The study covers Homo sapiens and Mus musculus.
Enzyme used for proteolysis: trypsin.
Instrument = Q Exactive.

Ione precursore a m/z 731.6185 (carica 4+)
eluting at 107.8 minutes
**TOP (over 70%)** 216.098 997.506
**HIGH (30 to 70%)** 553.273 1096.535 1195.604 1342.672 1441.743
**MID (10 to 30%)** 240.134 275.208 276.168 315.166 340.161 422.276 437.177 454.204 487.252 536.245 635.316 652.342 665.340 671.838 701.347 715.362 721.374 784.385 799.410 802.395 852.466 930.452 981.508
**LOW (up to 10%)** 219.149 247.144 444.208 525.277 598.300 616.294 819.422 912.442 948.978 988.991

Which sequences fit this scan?
SQVEKETQPGGQNVVFVDEGEMIFKK (confident, 99%)

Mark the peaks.
ion	m/z
b2	216.098
int(VF-CO)	219.149
int(VF)	247.144
y2	275.208
int(FK)	276.168
b3	315.166
int(QPGG)	340.161
y3	422.276
b4	444.208
int(PGGQN)	454.204
int(KETQ)	487.252
int(PGGQNV)	553.273
y10^2	598.300
y18^3	665.340
y11^2	671.838
b6	701.347
y12^2	721.374
b7-H2O	784.385
b7	802.395
y14-NH3^2	819.422
y7	852.466
b8-H2O	912.442
b8	930.452
y17^2	948.978
y8	981.508
y18-NH3^2	988.991
y18^2	997.506
y9	1096.535
y10	1195.604
y11	1342.672
y12	1441.743

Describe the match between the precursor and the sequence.
Calculated m/z: 731.6181; error: +0.5 ppm.

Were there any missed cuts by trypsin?
2, located after K5 and K25.